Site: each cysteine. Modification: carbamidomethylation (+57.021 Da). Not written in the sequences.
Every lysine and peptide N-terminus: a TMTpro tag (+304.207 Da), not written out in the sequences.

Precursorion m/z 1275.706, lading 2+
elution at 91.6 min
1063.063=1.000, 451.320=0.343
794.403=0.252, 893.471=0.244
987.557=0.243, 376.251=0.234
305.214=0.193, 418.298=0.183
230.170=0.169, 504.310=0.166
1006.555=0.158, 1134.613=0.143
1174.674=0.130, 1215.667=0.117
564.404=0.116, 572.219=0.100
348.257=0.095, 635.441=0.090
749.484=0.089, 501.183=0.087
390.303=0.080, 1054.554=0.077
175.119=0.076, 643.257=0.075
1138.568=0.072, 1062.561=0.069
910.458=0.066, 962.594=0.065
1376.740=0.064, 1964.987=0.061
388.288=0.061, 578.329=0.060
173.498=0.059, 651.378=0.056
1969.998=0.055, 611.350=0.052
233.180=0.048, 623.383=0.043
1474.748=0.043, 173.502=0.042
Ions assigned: y1 at 451.320; y2 at 564.404; y3 at 635.441; y4 at 749.484; y6 at 962.594; y8 at 1174.674; b1 at 418.298; b2 at 578.329; b4 at 794.403; b5 at 893.471; b6 at 1006.555; b7 at 1134.613; b9 at 1376.740; b15-NH3 at 1969.998; a1 at 390.303; intact tag at 305.214
Matches:
* ICSEVLQLEPDNVNALK | 99%
PTMs: only the fixed ones | Chemical formula: C99[13C]14H190N24[15N]4O35S | Theoretical neutral mass: 2549.4020 Da | Cleavages seen: 12 of 16 | Neutral mass: 2549.397 Da | Stretches of unproven order: S3-E4, L8-E9, P10-D11, N12-V13

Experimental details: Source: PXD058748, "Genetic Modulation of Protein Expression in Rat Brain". Sample species: Rattus norvegicus. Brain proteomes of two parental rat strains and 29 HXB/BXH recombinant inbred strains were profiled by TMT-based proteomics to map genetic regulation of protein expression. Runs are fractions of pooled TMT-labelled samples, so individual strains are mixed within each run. Recorded for this sample: material: whole brain. Digestion was done with trypsin. Spectra were acquired by HCD fragmentation; the instrument was Orbitrap Fusion.